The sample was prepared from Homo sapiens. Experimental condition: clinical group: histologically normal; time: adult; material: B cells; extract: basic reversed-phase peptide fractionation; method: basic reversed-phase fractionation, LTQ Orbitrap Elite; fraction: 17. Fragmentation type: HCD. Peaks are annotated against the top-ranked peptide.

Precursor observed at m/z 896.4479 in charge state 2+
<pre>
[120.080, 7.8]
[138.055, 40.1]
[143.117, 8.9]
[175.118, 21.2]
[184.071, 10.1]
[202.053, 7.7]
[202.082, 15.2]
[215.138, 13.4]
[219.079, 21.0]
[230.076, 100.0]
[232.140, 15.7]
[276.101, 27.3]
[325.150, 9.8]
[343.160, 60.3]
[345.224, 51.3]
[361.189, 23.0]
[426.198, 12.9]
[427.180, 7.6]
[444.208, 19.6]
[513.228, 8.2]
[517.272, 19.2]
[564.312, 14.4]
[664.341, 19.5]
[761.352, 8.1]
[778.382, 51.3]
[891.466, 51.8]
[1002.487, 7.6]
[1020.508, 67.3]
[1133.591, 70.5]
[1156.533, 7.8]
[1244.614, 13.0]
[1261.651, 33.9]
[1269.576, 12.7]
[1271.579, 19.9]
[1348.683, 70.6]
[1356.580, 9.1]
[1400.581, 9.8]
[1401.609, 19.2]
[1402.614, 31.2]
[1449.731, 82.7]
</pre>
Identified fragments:
120.080 imm. F
175.118 y1
202.082 a2
215.138 IT internal
230.076 b2
232.140 y2
325.150 b3-H2O
343.160 b3
345.224 y3
426.198 b4-H2O
427.180 b4-NH3
444.208 b4
513.228 b5-H2O
517.272 y5
664.341 y6
761.352 y7-NH3
778.382 y7
891.466 y8
1020.508 y9
1133.591 y10
1244.614 y11-NH3
1261.651 y11
1348.683 y12
1449.731 y13
Possible sequences:
- NDITSQLEINFGDLGR | 99%
Mods: none
Molecular formula: C76H122N22O28
Mass error: +0.8 ppm
Intensity explained: 75%
Protein match: SERPINE1 mRNA-binding protein 1 (SERBP1, Q8NC51)
Residues: 349-364
Taxon: Homo sapiens
Observed mass: 1790.881 Da